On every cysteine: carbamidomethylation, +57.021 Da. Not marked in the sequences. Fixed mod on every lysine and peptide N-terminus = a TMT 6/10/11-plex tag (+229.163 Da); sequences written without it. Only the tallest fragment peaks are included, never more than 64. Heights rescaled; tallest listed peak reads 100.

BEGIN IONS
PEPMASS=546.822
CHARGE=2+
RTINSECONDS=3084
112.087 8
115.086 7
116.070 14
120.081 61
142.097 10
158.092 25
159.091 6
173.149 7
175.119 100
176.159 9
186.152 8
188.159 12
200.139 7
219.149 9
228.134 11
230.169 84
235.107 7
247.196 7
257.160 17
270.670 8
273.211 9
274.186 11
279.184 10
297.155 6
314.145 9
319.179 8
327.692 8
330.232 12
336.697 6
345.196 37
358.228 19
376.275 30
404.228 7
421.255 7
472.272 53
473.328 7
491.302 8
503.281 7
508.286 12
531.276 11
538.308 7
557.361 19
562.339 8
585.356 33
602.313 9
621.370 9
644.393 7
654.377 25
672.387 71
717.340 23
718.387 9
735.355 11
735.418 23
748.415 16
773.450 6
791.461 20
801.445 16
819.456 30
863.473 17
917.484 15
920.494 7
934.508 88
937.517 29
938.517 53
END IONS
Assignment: QNISFVR [very high]
Modifications: only the fixed ones
Formula: C46[13C]4H82N13[15N]O13
Explained intensity: 57%
Bonds covered: 6 of 6
Source protein: Protein Obscurin (Obsc, A8DYP0)
Location: 4104-4110
Organism: Drosophila melanogaster
Peaks accounted for: 175.119 y(1); 230.169 whole tag; 672.387 b(4); 120.081 imm F; 472.272 b(2); 585.356 b(3); 819.456 b(5); 158.092 y(1)-NH3; 654.377 b(4)-H2O; 735.418 y(6); 791.461 a(5); 557.361 a(3); 358.228 b(1); 257.160 y(2)-NH3; 801.445 b(5)-H2O; 508.286 y(4); 330.232 a(1); 228.134 int. NI; 274.186 y(2); 718.387 y(6)-NH3; 621.370 y(5); 112.087 imm R-NH3; 235.107 int. SF; 200.139 int. NI-CO; 404.228 y(3)-NH3; 538.308 precursor-NH3^2+; 421.255 y(3); 644.393 a(4)

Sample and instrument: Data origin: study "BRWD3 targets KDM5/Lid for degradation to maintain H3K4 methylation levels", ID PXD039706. Derived from Drosophila melanogaster. The sample: material: embryos; time: 18-24 h after egg laying; extract: anti-HA immunoprecipitation; mixed conditions: BRWD3-HA IP and Oregon-R control IP, 3 replicates each. Protein cleavage by trypsin. Spectra were recorded on Orbitrap Fusion using HCD fragmentation.